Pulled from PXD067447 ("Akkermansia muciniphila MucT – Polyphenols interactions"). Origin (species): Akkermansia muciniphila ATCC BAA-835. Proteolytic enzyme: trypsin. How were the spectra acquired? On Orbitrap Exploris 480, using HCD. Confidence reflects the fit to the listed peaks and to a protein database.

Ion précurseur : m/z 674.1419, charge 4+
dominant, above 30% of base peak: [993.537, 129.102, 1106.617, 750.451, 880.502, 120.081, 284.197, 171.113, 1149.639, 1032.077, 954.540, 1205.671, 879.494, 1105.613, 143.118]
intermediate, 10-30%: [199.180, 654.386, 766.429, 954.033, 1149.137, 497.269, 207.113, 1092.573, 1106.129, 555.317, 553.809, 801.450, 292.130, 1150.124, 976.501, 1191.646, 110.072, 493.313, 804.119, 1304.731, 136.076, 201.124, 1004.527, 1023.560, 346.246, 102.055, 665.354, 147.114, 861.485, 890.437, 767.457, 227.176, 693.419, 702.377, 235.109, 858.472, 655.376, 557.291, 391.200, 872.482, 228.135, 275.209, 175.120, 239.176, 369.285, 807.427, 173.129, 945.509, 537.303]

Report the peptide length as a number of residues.
It contains 25 residues.

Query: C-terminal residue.
Lysine, symbol K.

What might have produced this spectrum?
LGILSFGVFPKETVVLNEGSIFAKK
Confidence: 99%

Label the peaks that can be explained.
102.055 E immonium; 120.081 F immonium; 129.102 y1-H2O; 143.118 a2; 147.114 y1; 171.113 b2; 173.129 int LS-CO; 199.180 int IL-CO; 201.124 int LS; 207.113 int SF-CO; 227.176 int IL; 228.135 int LN; 235.109 int SF; 275.209 y2; 284.197 b3; 292.130 int SFG; 346.246 y3; 391.200 int SFGV; 493.313 y4; 497.269 y9++; 553.809 y10++; 555.317 int PKETV; 654.386 int PKETVV; 693.419 y6; 750.451 y7; 766.429 y21+++; 804.119 y22+++; 861.485 y8-H2O; 879.494 y8; 880.502 y16++; 945.509 y17-NH3++; 954.033 y17++; 954.540 y17++ isotope; 976.501 y9-NH3; 993.537 y9; 1023.560 y19-NH3++; 1032.077 y19++; 1105.613 y20++; 1106.617 y10; 1149.137 y21++; 1149.639 y21++ isotope; 1205.671 y11

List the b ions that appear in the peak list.
b2 and b3.

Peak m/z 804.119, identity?
The m/z 804.119 peak is y22+++, meaning the last 22 residues (LSFGVFPKETVVLNEGSIFAKK), charge 3+.